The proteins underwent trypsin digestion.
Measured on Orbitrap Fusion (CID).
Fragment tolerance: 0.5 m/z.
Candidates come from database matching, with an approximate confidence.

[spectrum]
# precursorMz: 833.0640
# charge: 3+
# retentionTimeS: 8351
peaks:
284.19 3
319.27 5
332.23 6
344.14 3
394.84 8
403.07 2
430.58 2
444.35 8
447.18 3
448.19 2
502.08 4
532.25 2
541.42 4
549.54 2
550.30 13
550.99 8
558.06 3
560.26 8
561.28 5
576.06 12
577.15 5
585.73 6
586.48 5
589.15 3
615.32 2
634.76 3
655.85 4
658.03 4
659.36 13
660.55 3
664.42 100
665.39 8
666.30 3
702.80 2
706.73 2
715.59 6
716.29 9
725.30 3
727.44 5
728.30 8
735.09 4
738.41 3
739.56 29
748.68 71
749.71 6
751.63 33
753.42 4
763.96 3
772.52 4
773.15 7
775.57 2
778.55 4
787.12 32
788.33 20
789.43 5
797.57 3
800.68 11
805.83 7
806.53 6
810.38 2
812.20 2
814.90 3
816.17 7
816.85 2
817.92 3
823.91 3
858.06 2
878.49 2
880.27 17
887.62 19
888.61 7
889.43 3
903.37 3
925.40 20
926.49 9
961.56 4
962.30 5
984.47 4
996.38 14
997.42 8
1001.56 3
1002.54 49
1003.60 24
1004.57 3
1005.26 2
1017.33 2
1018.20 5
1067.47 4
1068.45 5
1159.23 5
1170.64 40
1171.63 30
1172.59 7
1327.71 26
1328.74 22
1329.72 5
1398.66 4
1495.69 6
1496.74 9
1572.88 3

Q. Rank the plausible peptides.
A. {"[+229.1629]-GC[+57.0215]IVEVDPAPYAAWYEQHY": 0.99}

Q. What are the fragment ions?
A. 319.27 y2 | 576.06 y4 | 925.40 y6 | 996.38 y7 | 1067.47 y8 | 1327.71 y10 | 664.42 y10++ | 1398.66 y11 | 1495.69 y12 | 748.68 y12++ | 805.83 y13++ | 560.26 b3 | 659.36 b4 | 394.84 b5++ | 887.62 b6 | 444.35 b6++ | 1002.54 b7 | 550.30 b8++ | 1170.64 b9 | 716.29 b11++ | 751.63 b12++ | 1572.88 b13 | 787.12 b13++ | 880.27 b14++ | 532.25 a3 | 739.56 y5 or y12-H2O++ | 577.15 y4 isotope | 660.55 b4 isotope | 888.61 b6 isotope | 926.49 y6 isotope | 997.42 y7 isotope | 1003.60 b7 isotope | 1171.63 b9 isotope | 1328.74 y10 isotope

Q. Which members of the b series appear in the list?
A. b3, b4, b5, b6, b7, b8, b9, b11, b12, b13 and b14.

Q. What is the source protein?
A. 40S ribosomal protein S8 (PAPYR_8712, A0ABQ8UH82), residues 99 to 117.

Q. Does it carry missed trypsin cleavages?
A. No.

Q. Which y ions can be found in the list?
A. y2, y4, y6, y7, y8, y10, y11, y12 and y13.